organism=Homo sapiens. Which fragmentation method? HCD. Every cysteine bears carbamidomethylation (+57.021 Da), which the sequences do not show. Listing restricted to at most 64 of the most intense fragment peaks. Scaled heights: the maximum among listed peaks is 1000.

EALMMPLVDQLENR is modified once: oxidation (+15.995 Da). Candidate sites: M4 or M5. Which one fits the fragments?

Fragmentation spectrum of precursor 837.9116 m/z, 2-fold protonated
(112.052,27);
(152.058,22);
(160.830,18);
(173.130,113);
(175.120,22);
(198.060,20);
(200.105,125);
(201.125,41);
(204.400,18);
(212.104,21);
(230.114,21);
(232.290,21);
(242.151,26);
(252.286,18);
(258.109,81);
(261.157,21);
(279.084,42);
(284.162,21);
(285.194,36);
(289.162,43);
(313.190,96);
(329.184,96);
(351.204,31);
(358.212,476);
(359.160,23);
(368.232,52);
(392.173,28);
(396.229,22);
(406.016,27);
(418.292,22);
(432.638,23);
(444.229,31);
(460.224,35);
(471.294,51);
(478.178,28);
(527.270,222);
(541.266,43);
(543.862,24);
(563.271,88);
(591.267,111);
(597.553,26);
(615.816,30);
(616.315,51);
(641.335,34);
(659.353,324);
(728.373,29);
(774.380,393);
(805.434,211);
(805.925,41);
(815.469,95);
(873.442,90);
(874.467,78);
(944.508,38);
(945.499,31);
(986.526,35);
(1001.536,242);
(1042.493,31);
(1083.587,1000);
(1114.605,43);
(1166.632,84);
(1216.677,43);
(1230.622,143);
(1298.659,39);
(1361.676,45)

y10^2 at 615.816 and y10 at 1230.622 will fit M5 but will not fit M4. Site = M5; peptide = EALMM(+15.99)PLVDQLENR.

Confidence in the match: 90%
Assigned peaks: 175.120 (y1), 289.162 (y2), 392.173 (internal LMM(+15.99)), 615.816 (y10^2), 641.335 (y5-18), 659.353 (y5), 774.380 (y6), 805.925 (prec-64^2), 873.442 (y7), 986.526 (y8), 1083.587 (y9), 1166.632 (y10-64), 1230.622 (y10), 1361.676 (y11)